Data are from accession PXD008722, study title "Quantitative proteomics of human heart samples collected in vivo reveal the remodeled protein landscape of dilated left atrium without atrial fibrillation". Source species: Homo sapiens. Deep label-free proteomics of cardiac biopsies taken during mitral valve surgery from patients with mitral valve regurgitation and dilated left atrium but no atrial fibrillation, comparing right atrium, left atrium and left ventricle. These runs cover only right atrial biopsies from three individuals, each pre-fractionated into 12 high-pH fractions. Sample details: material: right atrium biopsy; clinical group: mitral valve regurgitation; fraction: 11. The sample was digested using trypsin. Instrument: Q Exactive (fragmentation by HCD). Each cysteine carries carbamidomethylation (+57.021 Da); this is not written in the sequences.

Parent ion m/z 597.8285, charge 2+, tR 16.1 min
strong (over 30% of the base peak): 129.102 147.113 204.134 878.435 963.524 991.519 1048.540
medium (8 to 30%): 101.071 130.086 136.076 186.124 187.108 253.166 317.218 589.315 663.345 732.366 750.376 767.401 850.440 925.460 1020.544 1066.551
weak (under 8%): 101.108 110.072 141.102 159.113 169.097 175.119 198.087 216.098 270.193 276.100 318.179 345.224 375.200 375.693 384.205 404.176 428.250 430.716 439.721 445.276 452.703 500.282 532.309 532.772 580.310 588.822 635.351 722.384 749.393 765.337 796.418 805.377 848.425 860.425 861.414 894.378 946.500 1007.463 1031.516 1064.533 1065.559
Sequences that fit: {"LRETYSQLGK": "99%"}
Modified residues: none; Molecular formula: C52H87N15O17; Monoisotopic mass: 1193.6404 Da; Error: +1.7 ppm; Bond coverage: 8 of 9; Species: Homo sapiens; Precursor neutral mass: 1193.642 Da; Order taken from the database: L1-R2
Explained peaks: 878.435 b7+, 204.134 y2+, 963.524 a8+, 129.102 y1-H2O+, 991.519 b8+, 1048.540 b9+, 147.113 y1+, 317.218 y3+, 750.376 b6+, 850.440 a7+, 186.124 y2-H2O+, 130.086 y1-NH3+, 663.345 b5+, 589.315 prec-NH3++, 732.366 b6-H2O+, 136.076 Imm-Y, 253.166 b2-NH3+, 101.071 Imm-Q, 1020.544 a9+, 187.108 y2-NH3+, 925.460 y8+, 588.822 prec-H2O++, 500.282 b4+, 532.309 y5+, 430.716 b7-H2O++, 439.721 b7++, 860.425 b7-H2O+, 635.351 a5+, 216.098 int(SQ), 428.250 y4-NH3+, 270.193 b2+, 375.693 b6++, 722.384 a6+, 861.414 b7-NH3+, 101.108 Imm-K, 796.418 y7+, 1064.533 y9-NH3+, 198.087 int(SQ-H2O), 1031.516 b9-NH3+, 445.276 y4+, 532.772 y9-NH3++